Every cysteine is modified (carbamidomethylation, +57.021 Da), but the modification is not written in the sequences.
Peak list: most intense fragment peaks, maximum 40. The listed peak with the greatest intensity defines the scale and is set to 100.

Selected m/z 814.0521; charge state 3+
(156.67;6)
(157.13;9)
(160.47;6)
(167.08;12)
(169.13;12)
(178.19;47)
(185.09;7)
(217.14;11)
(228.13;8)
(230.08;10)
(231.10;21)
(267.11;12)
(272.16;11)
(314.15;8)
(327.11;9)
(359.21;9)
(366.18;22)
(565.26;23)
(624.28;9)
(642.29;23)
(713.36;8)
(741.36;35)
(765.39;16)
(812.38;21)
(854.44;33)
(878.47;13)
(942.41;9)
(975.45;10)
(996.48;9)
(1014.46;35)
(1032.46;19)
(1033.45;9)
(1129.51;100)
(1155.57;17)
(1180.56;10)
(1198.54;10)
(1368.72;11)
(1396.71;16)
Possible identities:
1. EHVFEVICPSIPGYGFSEASSK: 99%
Formula: C110H162N26O35S; Calculated mass: 2439.1417 Da; Error: -2.9 ppm; Bond coverage: 10 of 21; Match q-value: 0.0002; Source protein: Epoxide hydrolase 1 (EPHX1, P07099); Location: 175-196; Taxon: Homo sapiens; Measured neutral mass: 2439.134 Da; Termini: one end was not made by the enzyme
Marked peaks:
(156.67;6) <none>
(157.13;9) <none>
(160.47;6) <none>
(167.08;12) <internal PS-H2O>
(169.13;12) <none>
(178.19;47) <none>
(185.09;7) <internal PS>
(217.14;11) <none>
(228.13;8) <none>
(230.08;10) <none>
(231.10;21) <none>
(267.11;12) <b2>
(272.16;11) <none>
(314.15;8) <none>
(327.11;9) <none>
(359.21;9) <none>
(366.18;22) <b3>
(565.26;23) <y11 2+>
(624.28;9) <b5-H2O>
(642.29;23) <b5>
(713.36;8) <a6>
(741.36;35) <b6>
(765.39;16) <none>
(812.38;21) <y8>
(854.44;33) <b7>
(878.47;13) <none>
(942.41;9) <none>
(975.45;10) <y9>
(996.48;9) <none>
(1014.46;35) <b8>
(1032.46;19) <y10>
(1033.45;9) <none>
(1129.51;100) <y11>
(1155.57;17) <none>
(1180.56;10) <none>
(1198.54;10) <none>
(1368.72;11) <none>
(1396.71;16) <none>

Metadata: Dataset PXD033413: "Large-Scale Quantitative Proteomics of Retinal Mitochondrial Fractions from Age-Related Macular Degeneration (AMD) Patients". The biological material was derived from Homo sapiens. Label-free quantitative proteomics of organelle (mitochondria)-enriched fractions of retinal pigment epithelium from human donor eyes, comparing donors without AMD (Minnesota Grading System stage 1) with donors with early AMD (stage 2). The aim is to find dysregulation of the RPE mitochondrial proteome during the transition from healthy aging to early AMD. The digest was prepared with trypsin. These spectra were measured on Orbitrap Fusion Lumos.